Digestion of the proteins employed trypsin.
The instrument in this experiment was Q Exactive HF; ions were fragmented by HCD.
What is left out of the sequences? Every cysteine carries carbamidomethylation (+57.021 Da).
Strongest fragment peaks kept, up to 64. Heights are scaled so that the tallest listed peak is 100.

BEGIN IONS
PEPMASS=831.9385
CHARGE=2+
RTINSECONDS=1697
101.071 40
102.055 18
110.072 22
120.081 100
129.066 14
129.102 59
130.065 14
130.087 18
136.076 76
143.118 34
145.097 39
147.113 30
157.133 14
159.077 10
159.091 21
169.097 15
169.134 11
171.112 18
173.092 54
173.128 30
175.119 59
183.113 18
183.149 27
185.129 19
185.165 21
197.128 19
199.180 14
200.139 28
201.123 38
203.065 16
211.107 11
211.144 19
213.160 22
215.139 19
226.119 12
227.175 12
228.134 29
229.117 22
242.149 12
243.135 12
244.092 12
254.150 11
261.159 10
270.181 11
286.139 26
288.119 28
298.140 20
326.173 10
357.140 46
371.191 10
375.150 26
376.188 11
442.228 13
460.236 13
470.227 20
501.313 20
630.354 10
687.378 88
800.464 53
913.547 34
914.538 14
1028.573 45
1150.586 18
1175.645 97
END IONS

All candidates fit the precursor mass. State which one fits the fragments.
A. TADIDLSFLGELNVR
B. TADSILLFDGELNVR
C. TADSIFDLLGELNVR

Pick C, TADSIFDLLGELNVR. Matching b and y ions: 7 for A, 8 for B and 11 for C.

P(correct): 99%
What each peak is:
ion	m/z
imm E	102.06
imm F	120.08
internal-LG-CO	143.12
a2	145.10
internal-LG	171.11
b2	173.09
internal-SI-CO	173.13
y1	175.12
internal-SI-H2O	183.11
internal-LL-CO	199.18
internal-LN-CO	200.14
internal-SI	201.12
internal-DS	203.07
internal-EL-CO	215.14
internal-LL	227.18
internal-LN	228.13
internal-DL	229.12
internal-EL	243.14
internal-IF	261.16
b3	288.12
b4-H2O	357.14
b4	375.15
internal-IFD	376.19
b5-H2O	470.23
y4	501.31
y5	630.35
y6	687.38
y7	800.46
y8	913.55
y9	1028.57
y10	1175.65